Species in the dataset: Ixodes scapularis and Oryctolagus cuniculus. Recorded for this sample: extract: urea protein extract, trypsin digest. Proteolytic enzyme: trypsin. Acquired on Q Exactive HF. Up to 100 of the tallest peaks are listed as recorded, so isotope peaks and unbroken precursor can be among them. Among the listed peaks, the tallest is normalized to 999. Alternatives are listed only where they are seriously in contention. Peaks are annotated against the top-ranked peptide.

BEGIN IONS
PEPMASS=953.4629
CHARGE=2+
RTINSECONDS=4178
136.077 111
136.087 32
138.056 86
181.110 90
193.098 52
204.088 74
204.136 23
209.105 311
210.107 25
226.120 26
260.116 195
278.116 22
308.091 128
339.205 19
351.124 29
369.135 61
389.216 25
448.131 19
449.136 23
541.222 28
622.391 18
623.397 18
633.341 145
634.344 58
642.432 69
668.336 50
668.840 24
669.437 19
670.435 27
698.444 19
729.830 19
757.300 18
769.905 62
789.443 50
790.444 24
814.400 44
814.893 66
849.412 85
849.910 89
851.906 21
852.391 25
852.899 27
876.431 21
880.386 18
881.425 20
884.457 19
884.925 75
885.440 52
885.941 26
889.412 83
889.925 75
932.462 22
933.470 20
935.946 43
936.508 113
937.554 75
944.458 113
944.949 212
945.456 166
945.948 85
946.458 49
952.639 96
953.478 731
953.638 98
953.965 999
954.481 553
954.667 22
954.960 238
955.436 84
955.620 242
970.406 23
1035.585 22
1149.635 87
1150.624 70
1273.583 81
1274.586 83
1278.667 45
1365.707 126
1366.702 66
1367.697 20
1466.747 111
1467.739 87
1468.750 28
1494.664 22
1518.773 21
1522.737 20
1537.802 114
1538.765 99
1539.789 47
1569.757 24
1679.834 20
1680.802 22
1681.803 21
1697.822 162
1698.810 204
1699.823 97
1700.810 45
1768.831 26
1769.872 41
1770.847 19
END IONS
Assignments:
- 204.136: y2+
- 389.216: y4+
- 633.341: y6+
- 789.443: y7+
- 936.508: y8+
- 1035.585: y9+
- 1149.635: y10+
- 1278.667: y11+
- 1365.707: y12+
- 1466.747: y13+
- 1537.802: y14+
- 1697.822: y15+
- 849.412: y15++
- 1768.831: y16+
- 884.925: y16++
- 209.105: b2+
- 369.135: b3+
- 541.222: b5+
- 757.300: b7+
- 970.406: b9+
- 1273.583: b11+
- 851.906: b15++
- 1679.834: y15-H2O+
- 1680.802: y15-NH3+
- 876.431: y16-NH3++
- 351.124: b3-H2O+
- 181.110: a2+
- 944.458: parent-H2O++
- 944.949: parent-NH3++
- 210.107: b2+ isotope
- 634.344: y6+ isotope
- 790.444: y7+ isotope
- 849.910: y15++ isotope
- 945.456: parent-NH3++ isotope
- 1274.586: b11+ isotope
- 1366.702: y12+ isotope
- 1367.697: y12+ 2nd isotope
- 1467.739: y13+ isotope
- 1468.750: y13+ 2nd isotope
- 1681.803: y15-NH3+ isotope
- 1698.810: y15+ isotope
- 1699.823: y15+ 2nd isotope
Match: HAC[Carbamidomethyl]ATSENVFRPFGQGK
Conf.: 99%
Also possible: none in contention
Elemental formula: C82H124N26O25S
Theoretical neutral mass: 1904.8952 Da
Explained intensity: 38%
Specificity: one end was not made by the enzyme